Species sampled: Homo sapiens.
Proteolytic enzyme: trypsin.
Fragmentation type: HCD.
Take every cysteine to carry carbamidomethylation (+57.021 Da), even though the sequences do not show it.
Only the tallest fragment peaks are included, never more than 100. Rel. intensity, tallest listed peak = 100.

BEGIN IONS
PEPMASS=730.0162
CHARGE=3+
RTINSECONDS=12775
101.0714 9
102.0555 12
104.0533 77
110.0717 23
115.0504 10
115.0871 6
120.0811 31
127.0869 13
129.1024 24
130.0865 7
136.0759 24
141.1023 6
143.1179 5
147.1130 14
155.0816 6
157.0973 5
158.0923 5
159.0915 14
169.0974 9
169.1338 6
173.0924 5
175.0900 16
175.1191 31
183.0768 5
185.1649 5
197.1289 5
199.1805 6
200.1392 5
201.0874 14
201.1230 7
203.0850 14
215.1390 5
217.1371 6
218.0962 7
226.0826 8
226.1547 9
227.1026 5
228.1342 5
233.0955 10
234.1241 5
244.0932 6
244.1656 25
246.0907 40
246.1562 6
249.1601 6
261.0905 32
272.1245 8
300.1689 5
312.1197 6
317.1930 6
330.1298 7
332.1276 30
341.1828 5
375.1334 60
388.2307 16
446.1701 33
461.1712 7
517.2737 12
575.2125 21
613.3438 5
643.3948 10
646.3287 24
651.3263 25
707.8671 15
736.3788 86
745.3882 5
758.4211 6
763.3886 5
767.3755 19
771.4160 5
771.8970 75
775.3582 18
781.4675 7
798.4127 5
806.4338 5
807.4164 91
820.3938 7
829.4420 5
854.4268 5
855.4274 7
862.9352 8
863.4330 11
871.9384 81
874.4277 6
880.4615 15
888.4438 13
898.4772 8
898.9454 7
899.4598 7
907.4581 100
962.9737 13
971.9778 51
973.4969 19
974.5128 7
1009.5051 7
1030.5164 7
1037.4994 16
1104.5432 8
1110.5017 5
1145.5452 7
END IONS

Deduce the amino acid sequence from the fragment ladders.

Precursor: m/z 730.0162; charge: 3+; neutral mass: 2187.027 Da.

y series, read from the C-terminus, beginning at water plus a proton (19.018):
y1 175.1191: +156.1013 = R
y2 246.1562: +71.0371 = A
y3 317.1930: +71.0368 = A
y4 388.2307: +71.0377 = A
y5 517.2737: +129.0430 = E
y7 775.3582: +258.0845 = maybe E + E
y8 888.4438: +113.0856 = L/I
y10 1145.5452: +257.1014 = a gap that fits A + W, or C(+57.02) + P, or E + Q (order open)
How far from the last y ion to MH+? 1042.49 = residues left unassigned

From the N-terminus, the b series, with one proton (1.007) as its origin:
b? 115.0504: +114.0431 = maybe N, or G + G
b? 246.0907: +131.0403 = M
b? 375.1334: +129.0427 = E
b? 446.1701: +71.0367 = A
b? 575.2125: +129.0424 = E

From b 575.2125, y 1145.5452 and the neutral mass: 468.28 = residues left unassigned

From these steps alone: <gap 114.0431>MEAE<gap 468.28><gap 257.1014>L<gap 258.0845>EAAAR. Any L could be I.

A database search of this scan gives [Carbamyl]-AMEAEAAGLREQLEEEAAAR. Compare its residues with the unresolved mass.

Gap 114.0431 -> [Carbamyl]-A (114.043)
Gap 468.28 -> AAGLR (468.281)
Gap 257.1014 -> EQ (257.101)
Gap 258.0845 -> EE (258.085)
Total: 2187.023 Da calculated, 2187.027 Da from the precursor.

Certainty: very strong
Annotated peaks:
  175.1191 y1
  246.1562 y2
  317.1930 y3
  388.2307 y4
  517.2737 y5
  775.3582 y7
  888.4438 y8
  1145.5452 y10
  651.3263 y11 2+
  707.8671 y12 2+
  736.3788 y13 2+
  771.8970 y14 2+
  807.4164 y15 2+
  871.9384 y16 2+
  907.4581 y17 2+
  971.9778 y18 2+
  1037.4994 y19 2+
  115.0504 b1
  246.0907 b2
  375.1334 b3
  446.1701 b4
  575.2125 b5
  158.0923 y1-NH3
  300.1689 y3-NH3
  763.3886 y14-NH3 2+
  798.4127 y15-H2O 2+
  862.9352 y16-H2O 2+
  898.9454 y17-NH3 2+
  962.9737 y18-H2O 2+
  218.0962 a2
  173.0924 int. EA-CO
  183.0768 int. EA-H2O
  201.0874 int. EA
  233.0955 int. ME-CO
  261.0905 int. ME
  272.1245 int. AEA
  312.1197 int. EAE-H2O
  330.1298 int. EAE
  332.1276 int. MEA
  461.1712 int. MEAE
  101.0714 imm Q
  102.0555 imm E
  104.0533 imm M
  863.4330 y16-H2O 2+ 13C